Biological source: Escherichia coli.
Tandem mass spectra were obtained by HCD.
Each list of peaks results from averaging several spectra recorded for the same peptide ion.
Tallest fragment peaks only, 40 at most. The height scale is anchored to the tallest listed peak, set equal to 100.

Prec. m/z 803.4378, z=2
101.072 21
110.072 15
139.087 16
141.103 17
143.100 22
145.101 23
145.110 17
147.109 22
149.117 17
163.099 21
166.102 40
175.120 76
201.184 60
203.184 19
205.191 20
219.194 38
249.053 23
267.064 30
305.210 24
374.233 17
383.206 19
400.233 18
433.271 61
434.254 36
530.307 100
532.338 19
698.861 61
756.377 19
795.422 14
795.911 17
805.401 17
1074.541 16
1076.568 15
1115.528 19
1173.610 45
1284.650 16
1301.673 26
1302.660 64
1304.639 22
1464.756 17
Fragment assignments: y(1) +R 175.120 | y(5) 530.307 | y(10) 1074.541 | y(11) +V 1173.610 | b(1) +[iTRAQ8plex]-Q 433.271 | b(2) +V 532.338 | b(7) 1076.568 | imm. Q 101.072 | whole tag 305.210
Top hit: [iTRAQ8plex]-QVC[Carbamidomethyl]VLGN[Deamidated]GQLGR
Probability correct: 0.90
Molecular formula: C60[13C]7H116N21[15N]O21S; Matched intensity: 32%; Protein match: N5-carboxyaminoimidazole ribonucleotide synthase (purK, P09029); Species: Escherichia coli; Order not fixed by the main ion series: C3-N7, G8-G11